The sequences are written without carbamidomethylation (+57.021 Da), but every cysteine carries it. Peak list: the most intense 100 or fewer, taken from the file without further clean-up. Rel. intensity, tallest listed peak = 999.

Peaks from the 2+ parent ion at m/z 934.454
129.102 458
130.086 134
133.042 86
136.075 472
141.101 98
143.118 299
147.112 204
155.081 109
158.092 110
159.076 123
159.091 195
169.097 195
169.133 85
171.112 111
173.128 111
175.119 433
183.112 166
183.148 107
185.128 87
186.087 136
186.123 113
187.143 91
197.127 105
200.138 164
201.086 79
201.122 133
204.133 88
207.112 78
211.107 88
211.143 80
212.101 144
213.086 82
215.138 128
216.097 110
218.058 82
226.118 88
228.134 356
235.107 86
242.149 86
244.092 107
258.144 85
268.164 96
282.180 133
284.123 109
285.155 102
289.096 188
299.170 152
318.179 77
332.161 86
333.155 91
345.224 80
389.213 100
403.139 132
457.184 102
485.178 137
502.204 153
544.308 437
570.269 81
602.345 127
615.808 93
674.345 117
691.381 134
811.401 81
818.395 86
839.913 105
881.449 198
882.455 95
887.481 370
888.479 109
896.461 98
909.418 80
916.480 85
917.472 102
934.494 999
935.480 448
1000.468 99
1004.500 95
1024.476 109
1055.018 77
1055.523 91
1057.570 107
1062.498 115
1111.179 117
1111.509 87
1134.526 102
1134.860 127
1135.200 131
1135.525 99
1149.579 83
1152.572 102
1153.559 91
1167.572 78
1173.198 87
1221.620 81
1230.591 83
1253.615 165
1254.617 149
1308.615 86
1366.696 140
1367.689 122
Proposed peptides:
  CGANVITGFDAAFPNSVK (confidence 0.99)
Theoretical neutral mass: 1866.8934 Da
Intensity explained: 21%
Backbone bonds with an ion: 9 of 17
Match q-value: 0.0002
Organism: Phaeodactylum tricornutum
What each peak is: [(129.102, "y1-H2O"), (544.308, "y5"), (147.112, "y1"), (289.096, "b3"), (1253.615, "y12"), (502.204, "b5"), (1254.617, "y12 isotope"), (1366.696, "y13"), (485.178, "b5-NH3"), (691.381, "y6"), (130.086, "y1-NH3"), (403.139, "b4"), (1367.689, "y13 isotope"), (674.345, "y6-NH3"), (1152.572, "y11"), (133.042, "a1"), (218.058, "b2")]

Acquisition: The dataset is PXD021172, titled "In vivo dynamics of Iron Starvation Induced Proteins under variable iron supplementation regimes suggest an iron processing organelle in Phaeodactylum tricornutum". Sample from Phaeodactylum tricornutum. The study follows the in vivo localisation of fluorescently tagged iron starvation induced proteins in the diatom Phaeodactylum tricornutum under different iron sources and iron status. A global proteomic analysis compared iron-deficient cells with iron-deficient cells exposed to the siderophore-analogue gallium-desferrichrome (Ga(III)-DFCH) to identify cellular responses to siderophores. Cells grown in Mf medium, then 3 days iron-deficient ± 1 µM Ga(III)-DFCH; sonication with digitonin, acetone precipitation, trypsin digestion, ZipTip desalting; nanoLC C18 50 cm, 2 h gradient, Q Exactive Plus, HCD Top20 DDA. Digestion was done with trypsin. The spectra were recorded on Q Exactive Plus.